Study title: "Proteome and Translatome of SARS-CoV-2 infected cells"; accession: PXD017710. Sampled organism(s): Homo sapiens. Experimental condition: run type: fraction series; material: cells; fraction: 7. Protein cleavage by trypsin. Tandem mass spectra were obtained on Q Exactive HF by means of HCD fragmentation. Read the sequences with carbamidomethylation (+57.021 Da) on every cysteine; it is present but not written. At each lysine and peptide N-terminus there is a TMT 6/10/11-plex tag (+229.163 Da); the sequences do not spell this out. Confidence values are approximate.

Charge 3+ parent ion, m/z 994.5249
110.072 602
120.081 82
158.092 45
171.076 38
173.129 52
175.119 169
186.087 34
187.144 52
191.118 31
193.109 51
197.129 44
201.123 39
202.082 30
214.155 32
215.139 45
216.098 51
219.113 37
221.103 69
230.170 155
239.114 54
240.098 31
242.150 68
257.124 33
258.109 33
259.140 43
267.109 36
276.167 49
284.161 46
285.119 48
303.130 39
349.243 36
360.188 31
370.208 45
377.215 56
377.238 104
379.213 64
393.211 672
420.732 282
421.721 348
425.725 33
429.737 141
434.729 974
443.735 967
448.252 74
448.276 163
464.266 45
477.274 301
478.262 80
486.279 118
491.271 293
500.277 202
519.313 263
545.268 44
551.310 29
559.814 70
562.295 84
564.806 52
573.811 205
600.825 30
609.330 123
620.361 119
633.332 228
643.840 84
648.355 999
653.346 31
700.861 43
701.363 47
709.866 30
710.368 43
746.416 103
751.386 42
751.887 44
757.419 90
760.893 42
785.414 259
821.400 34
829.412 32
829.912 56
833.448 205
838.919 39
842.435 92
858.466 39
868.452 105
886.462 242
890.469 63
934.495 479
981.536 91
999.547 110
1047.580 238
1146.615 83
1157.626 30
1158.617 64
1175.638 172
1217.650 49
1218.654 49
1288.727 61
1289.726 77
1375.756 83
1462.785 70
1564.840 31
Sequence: FAAEHTIFASNTSSLQITSIANATTR
Confidence in the match: 99%
PTMs: only the fixed ones
Theoretical neutral mass: 2980.5457 Da
Precursor error: +2.4 ppm
Intensity explained: 83%
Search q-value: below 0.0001
From protein: Hydroxyacyl-coenzyme A dehydrogenase, mitochondrial (HADH, Q16836)
Protein positions: 137-162
Species: Homo sapiens
Residues the ladder does not order: S10-N11
Annotation:
| m/z | ion |
|---|---|
| 175.12 | y1 |
| 276.17 | y2 |
| 377.22 | y3 |
| 448.25 | y4 |
| 562.30 | y5 |
| 633.33 | y6 |
| 746.42 | y7 |
| 833.45 | y8 |
| 934.50 | y9 |
| 1047.58 | y10 |
| 1175.64 | y11 |
| 1288.73 | y12 |
| 1375.76 | y13 |
| 1462.79 | y14 |
| 377.24 | b1 |
| 448.28 | b2 |
| 519.31 | b3 |
| 648.36 | b4 |
| 785.41 | b5 |
| 393.21 | b5++ |
| 886.46 | b6 |
| 443.74 | b6++ |
| 999.55 | b7 |
| 500.28 | b7++ |
| 1146.62 | b8 |
| 573.81 | b8++ |
| 1217.65 | b9 |
| 609.33 | b9++ |
| 709.87 | b11++ |
| 158.09 | y1-NH3 |
| 259.14 | y2-NH3 |
| 360.19 | y3-NH3 |
| 545.27 | y5-NH3 |
| 1157.63 | y11-H2O |
| 1158.62 | y11-NH3 |
| 868.45 | b6-H2O |
| 434.73 | b6-H2O++ |
| 981.54 | b7-H2O |
| 491.27 | b7-H2O++ |
| 564.81 | b8-H2O++ |
| 643.84 | b10-H2O++ |
| 700.86 | b11-H2O++ |
| 751.39 | b12-H2O++ |
| 349.24 | a1 |
| 620.36 | a4 |
| 757.42 | a5 |
| 858.47 | a6 |
| 173.13 | int SL-CO |
| 186.09 | int AN |
| 187.14 | int TI-CO |
| 191.12 | int FA-CO |
| 197.13 | int TI-H2O |
| 201.12 | int SL |
| 202.08 | int SN |
| 214.16 | int LQ-CO |
| 215.14 | int TI |
| 216.10 | int NT |
| 219.11 | int FA |
| 221.10 | int HT-H2O |
| 239.11 | int HT |
| 242.15 | int LQ |
| 257.12 | int ANA |
| 267.11 | int EH |
| 285.12 | int SNT-H2O |
| 303.13 | int SNT |
| 370.21 | int IANA |
| 110.07 | Imm-H |
| 120.08 | Imm-F |
| 230.17 | intact tag |
| 701.36 | b11-H2O++ M+1 |
| 710.37 | b11++ M+1 |
| 751.89 | b12-H2O++ M+1 |
| 1218.65 | b9 M+1 |
| 1289.73 | y12 M+1 |